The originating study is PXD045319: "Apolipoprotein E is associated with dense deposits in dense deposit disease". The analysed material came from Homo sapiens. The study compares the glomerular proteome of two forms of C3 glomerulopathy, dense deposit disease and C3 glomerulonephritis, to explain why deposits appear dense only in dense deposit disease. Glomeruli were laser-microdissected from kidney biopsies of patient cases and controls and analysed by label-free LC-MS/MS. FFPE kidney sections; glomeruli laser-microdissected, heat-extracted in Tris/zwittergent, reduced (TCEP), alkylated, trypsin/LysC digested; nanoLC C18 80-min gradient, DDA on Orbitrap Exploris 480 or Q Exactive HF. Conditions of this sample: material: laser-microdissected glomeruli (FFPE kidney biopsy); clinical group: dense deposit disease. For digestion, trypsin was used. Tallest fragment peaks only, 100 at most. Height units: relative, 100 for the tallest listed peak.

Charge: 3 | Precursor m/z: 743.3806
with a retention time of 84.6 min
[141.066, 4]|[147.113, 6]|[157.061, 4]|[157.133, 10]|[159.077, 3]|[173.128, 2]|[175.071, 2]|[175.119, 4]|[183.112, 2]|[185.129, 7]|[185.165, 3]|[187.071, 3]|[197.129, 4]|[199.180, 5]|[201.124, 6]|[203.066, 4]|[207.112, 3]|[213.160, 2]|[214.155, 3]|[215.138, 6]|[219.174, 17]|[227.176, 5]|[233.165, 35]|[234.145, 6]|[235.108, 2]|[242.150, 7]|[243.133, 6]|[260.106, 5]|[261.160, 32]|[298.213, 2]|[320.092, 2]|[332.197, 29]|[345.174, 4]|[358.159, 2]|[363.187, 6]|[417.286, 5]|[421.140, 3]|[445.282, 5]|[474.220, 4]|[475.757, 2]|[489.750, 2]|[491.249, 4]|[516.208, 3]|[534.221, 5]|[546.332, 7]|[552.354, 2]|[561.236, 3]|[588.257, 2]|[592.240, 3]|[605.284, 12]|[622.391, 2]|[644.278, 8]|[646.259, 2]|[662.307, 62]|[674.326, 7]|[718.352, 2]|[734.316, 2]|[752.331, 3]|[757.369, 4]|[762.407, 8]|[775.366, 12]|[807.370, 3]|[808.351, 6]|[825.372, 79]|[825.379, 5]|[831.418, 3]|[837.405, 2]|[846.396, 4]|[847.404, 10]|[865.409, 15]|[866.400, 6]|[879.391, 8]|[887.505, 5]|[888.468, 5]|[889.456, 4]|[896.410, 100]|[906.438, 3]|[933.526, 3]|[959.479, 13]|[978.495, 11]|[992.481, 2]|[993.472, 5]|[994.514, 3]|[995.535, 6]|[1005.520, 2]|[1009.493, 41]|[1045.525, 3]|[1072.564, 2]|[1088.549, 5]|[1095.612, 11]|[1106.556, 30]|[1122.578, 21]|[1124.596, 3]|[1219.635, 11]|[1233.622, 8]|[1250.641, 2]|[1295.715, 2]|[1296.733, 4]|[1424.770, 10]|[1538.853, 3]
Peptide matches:
- FLAITTDCLQLLAYGNQESK, 50%
- FLAITTDCLQILAYGNQESK, 50%
Mass alone cannot separate the I and L versions.
Precursor neutral mass: 2227.120 Da
Assigned peaks, taking the likeliest candidate: 147.113 y1, 157.133 internal LA-CO, 185.129 internal LA, 197.129 internal IT-H2O, 199.180 internal LL-CO, 207.112 internal AY-CO, 214.155 internal LQ-CO, 215.138 internal IT, 227.176 internal LL, 233.165 a2, 234.145 y2, 235.108 internal AY, 242.150 internal LQ, 261.160 b2, 298.213 internal LAI, 320.092 internal TDC, 332.197 b3, 345.174 y3-H2O, 363.187 y3, 417.286 a4, 421.140 internal TTDC, 445.282 b4, 474.220 y4-NH3, 491.249 y4, 546.332 b5, 588.257 y5-NH3, 605.284 y5, 662.307 y6, 762.407 b7, 807.370 y7-H2O, 808.351 y7-NH3, 825.372 y7, 847.404 b8-H2O, 865.409 b8, 879.391 y8-NH3, 896.410 y8, 978.495 b9, 1009.493 y9, 1088.549 b10-H2O, 1106.556 b10, 1122.578 y10, 1219.635 b11, 1233.622 y11-NH3, 1250.641 y11